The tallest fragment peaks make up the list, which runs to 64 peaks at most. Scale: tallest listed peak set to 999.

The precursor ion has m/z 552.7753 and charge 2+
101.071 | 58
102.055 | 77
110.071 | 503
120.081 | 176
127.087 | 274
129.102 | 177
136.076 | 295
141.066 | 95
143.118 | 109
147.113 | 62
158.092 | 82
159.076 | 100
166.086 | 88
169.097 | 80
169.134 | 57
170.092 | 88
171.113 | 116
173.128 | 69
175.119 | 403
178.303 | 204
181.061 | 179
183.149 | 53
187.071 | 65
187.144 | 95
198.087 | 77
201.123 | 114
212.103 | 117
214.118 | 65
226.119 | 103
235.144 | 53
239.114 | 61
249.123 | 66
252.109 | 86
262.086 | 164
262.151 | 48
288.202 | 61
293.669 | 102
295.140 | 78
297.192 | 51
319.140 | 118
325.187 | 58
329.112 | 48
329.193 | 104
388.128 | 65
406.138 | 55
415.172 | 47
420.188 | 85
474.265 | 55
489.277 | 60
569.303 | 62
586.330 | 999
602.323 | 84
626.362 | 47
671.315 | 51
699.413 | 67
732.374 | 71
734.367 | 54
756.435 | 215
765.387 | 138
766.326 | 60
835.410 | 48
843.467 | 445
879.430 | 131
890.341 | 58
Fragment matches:
y(1) +R	175.119
y(2) +S	262.151
y(5) +GAV	489.277
y(6) +P	586.330
y(6)^2	293.669
y(7) +I	699.413
y(8) +G	756.435
y(9) +S	843.467
b(2) +NM(+15.99)	262.086
b(4) +SG	406.138
y(1)-NH3	158.092
y(6)-NH3	569.303
b(2)-CH4SO	198.087
b(4)-H2O	388.128
internal-PGA	226.119
internal-GIPG	325.187
Proposed sequence: NM(+15.99)SGIPGAVSR (0.99)
Chemical formula: C44H77N15O16S
Precursor error: -3.0 ppm
Cleavages seen: 7 of 10
Protein: Mitochondrial ATP synthase F chain (O3P69_001614, A0AAW0V2Q0)
Residues: 47-57
Organism: Scylla paramamosain

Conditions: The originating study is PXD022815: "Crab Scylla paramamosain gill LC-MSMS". Taxonomy: Scylla paramamosain. Digestion: trypsin. Instrument = Orbitrap Fusion Lumos; fragmentation = HCD.